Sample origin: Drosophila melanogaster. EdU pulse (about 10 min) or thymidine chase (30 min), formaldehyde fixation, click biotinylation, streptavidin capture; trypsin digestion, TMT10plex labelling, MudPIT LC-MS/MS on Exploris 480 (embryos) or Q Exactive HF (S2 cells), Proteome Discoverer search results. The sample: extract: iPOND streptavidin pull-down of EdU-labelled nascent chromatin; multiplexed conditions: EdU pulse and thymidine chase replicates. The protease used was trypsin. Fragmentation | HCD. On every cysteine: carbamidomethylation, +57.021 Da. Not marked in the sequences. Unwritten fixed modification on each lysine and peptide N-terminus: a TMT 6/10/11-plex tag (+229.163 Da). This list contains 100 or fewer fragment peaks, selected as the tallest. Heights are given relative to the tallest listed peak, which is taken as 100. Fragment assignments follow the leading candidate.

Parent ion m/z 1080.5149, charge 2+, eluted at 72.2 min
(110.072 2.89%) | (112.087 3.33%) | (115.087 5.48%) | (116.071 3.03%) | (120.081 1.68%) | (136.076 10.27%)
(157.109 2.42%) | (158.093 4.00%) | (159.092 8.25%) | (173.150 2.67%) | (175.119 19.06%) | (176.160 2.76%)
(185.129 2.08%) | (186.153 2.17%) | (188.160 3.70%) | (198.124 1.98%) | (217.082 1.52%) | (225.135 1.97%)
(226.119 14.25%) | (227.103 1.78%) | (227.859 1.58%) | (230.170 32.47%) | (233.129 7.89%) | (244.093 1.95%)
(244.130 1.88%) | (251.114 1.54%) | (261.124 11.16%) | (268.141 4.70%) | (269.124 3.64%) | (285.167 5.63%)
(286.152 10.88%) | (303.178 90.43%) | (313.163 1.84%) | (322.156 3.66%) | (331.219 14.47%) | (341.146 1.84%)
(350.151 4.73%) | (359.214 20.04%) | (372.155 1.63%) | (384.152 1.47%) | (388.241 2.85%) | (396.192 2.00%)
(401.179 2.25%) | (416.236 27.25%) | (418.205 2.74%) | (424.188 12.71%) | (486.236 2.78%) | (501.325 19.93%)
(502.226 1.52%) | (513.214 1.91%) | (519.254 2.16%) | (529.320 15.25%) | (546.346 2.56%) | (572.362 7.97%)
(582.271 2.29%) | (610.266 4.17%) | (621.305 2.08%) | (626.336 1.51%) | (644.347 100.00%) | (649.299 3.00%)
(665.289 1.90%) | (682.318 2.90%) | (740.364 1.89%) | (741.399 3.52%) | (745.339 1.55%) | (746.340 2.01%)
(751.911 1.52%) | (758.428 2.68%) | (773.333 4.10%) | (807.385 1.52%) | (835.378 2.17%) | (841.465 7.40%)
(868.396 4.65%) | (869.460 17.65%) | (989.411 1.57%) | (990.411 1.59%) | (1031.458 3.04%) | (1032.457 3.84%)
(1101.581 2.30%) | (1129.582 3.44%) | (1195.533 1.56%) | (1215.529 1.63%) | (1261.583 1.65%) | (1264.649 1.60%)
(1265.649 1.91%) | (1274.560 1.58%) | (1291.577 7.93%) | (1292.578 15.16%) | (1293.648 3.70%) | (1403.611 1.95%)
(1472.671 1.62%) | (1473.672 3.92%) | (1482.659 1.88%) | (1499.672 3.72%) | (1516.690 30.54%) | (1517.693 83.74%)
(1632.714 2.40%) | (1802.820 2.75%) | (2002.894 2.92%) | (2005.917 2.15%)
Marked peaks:
- 175.119: y1 +R
- 303.178: y2 +Q
- 418.205: y3 +D
- 519.254: y4 +T
- 682.318: y5 +Y
- 868.396: y6 +W
- 1031.458: y7 +Y
- 1291.577: y9 +PY
- 1516.690: y11 +PQ
- 359.214: b1 +E
- 416.236: b2 +G
- 529.320: b3 +I
- 644.347: b4 +D
- 741.399: b5 +P
- 869.460: b6 +Q
- 1129.582: b8 +PY
- 157.109: y1-H2O
- 158.093: y1-NH3
- 285.167: y2-H2O
- 286.152: y2-NH3
- 401.179: y3-NH3
- 502.226: y4-NH3
- 665.289: y5-NH3
- 1274.560: y9-NH3
- 1499.672: y11-NH3
- 626.336: b4-H2O
- 331.219: a1
- 388.241: a2
- 501.325: a3
- 841.465: a6
- 1101.581: a8
- 198.124: int(PQ-CO)
- 217.082: int(TD)
- 226.119: int(PQ)
- 233.129: int(PY-CO)
- 244.093: int(DQ)
- 261.124: int(PY)
- 322.156: int(YW-CO)
- 341.146: int(DPQ)
- 350.151: int(YW)
- 424.188: int(PYY)
- 486.236: int(PQPY)
- 513.214: int(YYW)
- 610.266: int(PYYW)
- 649.299: int(PQPYY)
- 773.333: int(PYYWY)
- 835.378: int(PQPYYW)
- 112.087: immonium R-NH3
- 136.076: immonium Y
- 159.092: immonium W
- 230.170: tag ion
- 1032.457: y7 M+1
Candidate: EGIDPQPYYWYTDQR
Confidence: 0.99
Mods: only the fixed ones
Theoretical neutral mass: 2159.0163 Da
Precursor mass error: -0.5 ppm
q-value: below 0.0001
Species: Drosophila melanogaster
Precursor neutral mass: 2159.015 Da